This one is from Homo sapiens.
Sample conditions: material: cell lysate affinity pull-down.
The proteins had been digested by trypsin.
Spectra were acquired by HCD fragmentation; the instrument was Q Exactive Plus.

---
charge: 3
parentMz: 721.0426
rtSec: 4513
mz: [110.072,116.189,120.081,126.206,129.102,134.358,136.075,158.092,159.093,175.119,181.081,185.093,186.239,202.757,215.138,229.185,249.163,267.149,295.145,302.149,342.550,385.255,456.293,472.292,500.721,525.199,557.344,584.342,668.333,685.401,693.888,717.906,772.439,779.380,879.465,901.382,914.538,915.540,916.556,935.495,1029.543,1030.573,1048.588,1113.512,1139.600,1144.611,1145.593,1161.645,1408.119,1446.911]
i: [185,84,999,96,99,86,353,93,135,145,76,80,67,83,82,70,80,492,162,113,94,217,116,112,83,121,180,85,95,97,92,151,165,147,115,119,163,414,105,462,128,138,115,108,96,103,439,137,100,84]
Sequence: EAEADGAAWVLLYSQTAPLR
Probability: 90%
PTMs: none | Formula: C97H149N25O31 | Calculated monoisotopic mass: 2160.0851 Da | Mass error: +9.6 ppm | Share of listed intensity explained: 32% | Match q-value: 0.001 | Source protein: Programmed cell death protein 7 (PDCD7, Q8N8D1) | Residues: 197-216 | Taxon: Homo sapiens | Measured neutral mass: 2160.106 Da
Matched peaks:
- y8+, 935.50
- imm Y, 136.08
- y3+, 385.26
- y5+, 557.34
- y7+, 772.44
- y1+, 175.12
- y9-H2O+, 1030.57
- y10+, 1161.65
- imm W, 159.09
- b9+, 901.38
- y4+, 456.29
- y9+, 1048.59
- b11+, 1113.51
- y6+, 685.40
- y1-NH3+, 158.09